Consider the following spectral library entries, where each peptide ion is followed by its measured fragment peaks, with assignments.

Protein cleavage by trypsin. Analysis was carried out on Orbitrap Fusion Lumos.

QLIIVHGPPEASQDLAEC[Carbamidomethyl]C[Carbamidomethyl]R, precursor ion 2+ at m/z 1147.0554
* 110.071/20 immonium H
* 195.087/8 internal HG
* 214.154/15 a2
* 224.139/9 b2-H2O
* 237.134/6 internal VH
* 242.149/31 b2
* 337.223/10 b3-H2O
* 338.205/11 b3-NH3
* 341.219/6
* 350.218/5 internal IVH
* 355.233/52 b3
* 423.296/9
* 450.307/9 b4-H2O
* 451.291/17 b4-NH3
* 454.300/11
* 468.317/19 b4
* 495.178/12 y3
* 549.381/6 b5-H2O
* 567.388/6 b5
* 624.221/6 y4
* 687.422/9 b6-NH3
* 695.262/6 y5
* 704.446/9 b6
* 744.438/6 b7-NH3
* 761.465/9 b7
* 808.344/55 y6
* 923.372/6 y7
* 1139.523/9
* 1209.493/20 y10
* 1338.543/5 y11
* 1435.580/11 y12
* 1436.599/12
* 1532.645/100 y13
* 1572.660/9
* 1589.663/93 y14
* 1726.727/64 y15
* 1728.691/5
* 1826.792/5
* 2276.072/26
* 2293.090/33 parent
Match probability: 0.99

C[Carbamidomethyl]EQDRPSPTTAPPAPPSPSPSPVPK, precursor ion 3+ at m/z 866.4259
* 129.102/6 y1-H2O
* 147.113/5 y1
* 195.112/10 internal PP
* 226.154/7 y2-H2O
* 244.165/48 y2
* 266.149/17 internal APP
* 282.144/4 internal PSP
* 290.082/5 b2
* 381.212/4 internal PSPV
* 440.291/5 y4
* 613.266/5 b11-H2O^2
* 624.367/6 y6
* 632.304/4
* 650.314/8
* 689.268/4 b5
* 731.372/5
* 808.457/12 y8
* 818.440/13
* 846.431/25
* 849.449/16
* 873.350/7 b7
* 895.488/6 y9
* 897.455/5
* 915.459/5
* 992.541/18 y10
* 1083.578/6
* 1089.593/100 y11
* 1111.590/14
* 1112.569/9
* 1136.480/11
* 1154.481/15 b10-H2O
* 1171.507/8
* 1199.510/7
* 1215.541/53 a11
* 1243.534/55 b11
* 1257.685/24 y13
* 1354.732/74 y14
* 1480.690/17 a14
* 1482.681/4
* 1508.681/11 b14
Match probability: 0.99

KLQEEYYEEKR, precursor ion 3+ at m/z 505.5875
* 102.055/11 immonium E
* 110.071/28
* 129.102/46
* 130.086/29
* 136.075/49 immonium Y
* 147.113/47
* 175.119/12 y1
* 187.071/10
* 244.164/7
* 260.196/43
* 303.213/11 y2
* 315.129/9
* 391.208/15
* 419.203/20
* 432.255/11 y3
* 437.214/11
* 452.188/18
* 490.240/11
* 503.285/12
* 508.252/8
* 543.284/7 y4-H2O
* 561.298/26 y4
* 565.272/15
* 574.319/44
* 604.281/26
* 622.292/17
* 705.331/11
* 711.377/100
* 723.343/6
* 724.361/30 y5
* 733.324/62
* 751.336/48
* 791.393/6 b6
* 824.459/9
* 846.407/10
* 864.418/11
* 881.481/17
* 887.427/7 y6
* 992.514/64
* 1010.526/38
Match probability: 0.99

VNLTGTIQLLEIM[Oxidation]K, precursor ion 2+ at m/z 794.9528
* 129.102/6 y1-H2O
* 147.112/6 y1
* 169.097/11
* 186.123/7 a2
* 197.092/16 b2-NH3
* 200.139/10 internal NL-CO
* 214.118/100 b2
* 215.141/7
* 228.134/9 internal NL
* 230.150/6 y2-CH4SO
* 242.148/7 internal IQ
* 294.147/27 y2
* 327.202/22 b3
* 407.231/18 y3
* 411.221/6 b4-NH3
* 428.252/6 b4
* 454.266/7
* 472.276/14 y4-CH4SO
* 484.272/6
* 518.261/8 y4-H2O
* 536.275/23 y4
* 585.358/12 y5-CH4SO
* 649.356/16 y5
* 698.445/8 y6-CH4SO
* 755.432/6
* 762.442/15 y6
* 809.477/11
* 826.495/10
* 838.461/7
* 873.466/7 y7-NH3
* 890.501/15 y7
* 940.583/6
* 1003.583/10 y8
* 1040.631/7 y9-CH4SO
* 1097.653/27 y10-CH4SO
* 1161.646/23 y10
* 1198.698/21 y11-CH4SO
* 1262.709/8 y11
* 1263.695/12
* 1311.783/6 y12-CH4SO
Match probability: 0.99

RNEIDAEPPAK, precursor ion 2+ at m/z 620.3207
* 129.102/2 y1-H2O
* 130.086/2 y1-NH3
* 147.113/3 y1
* 157.108/2
* 175.119/4
* 212.103/2
* 266.149/2 internal PPA
* 284.160/3
* 315.202/6 y3
* 329.193/21
* 373.182/8
* 394.244/2 y4-H2O
* 412.255/23 y4
* 547.790/2
* 548.280/4
* 549.787/2
* 553.788/3
* 554.280/8
* 562.793/56
* 563.286/6
* 580.804/17
* 628.304/9 b5
* 658.352/3
* 699.342/6 b6
* 752.404/2
* 770.413/4
* 796.393/3
* 800.388/9 a7
* 811.361/2 b7-NH3
* 814.405/17
* 828.383/39 b7
* 925.442/2 b8
* 968.477/2
* 986.493/2
* 1065.533/2 a10
* 1080.552/2
* 1093.528/2 b10
* 1112.579/31
* 1142.589/100
* 1221.566/5
Match probability: 0.99

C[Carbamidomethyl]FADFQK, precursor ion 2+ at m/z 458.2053
* 101.071/6 immonium Q
* 116.016/6
* 120.081/39 immonium F
* 129.102/20 y1-H2O
* 130.086/10 y1-NH3
* 133.043/38 a1
* 144.011/3
* 147.113/14 y1
* 161.038/6
* 165.102/7
* 187.071/3 internal AD
* 189.102/11
* 217.098/4
* 235.087/11
* 240.134/8
* 254.149/4
* 257.160/10 y2-H2O
* 258.144/21 y2-NH3
* 262.100/5
* 263.083/35
* 275.170/12 y2
* 276.134/15 internal FQ
* 280.111/100 a2
* 291.079/5
* 308.106/13 b2
* 334.139/16 internal FAD
* 345.159/4
* 351.167/4
* 379.143/8 b3
* 387.201/9
* 422.239/26 y3
* 453.212/5
* 476.159/7 b4-H2O
* 494.169/10 b4
* 520.238/6 y4-NH3
* 537.266/20 y4
* 591.275/8 y5-NH3
* 608.303/58 y5
* 641.314/4
* 755.371/21 y6
Match probability: 0.99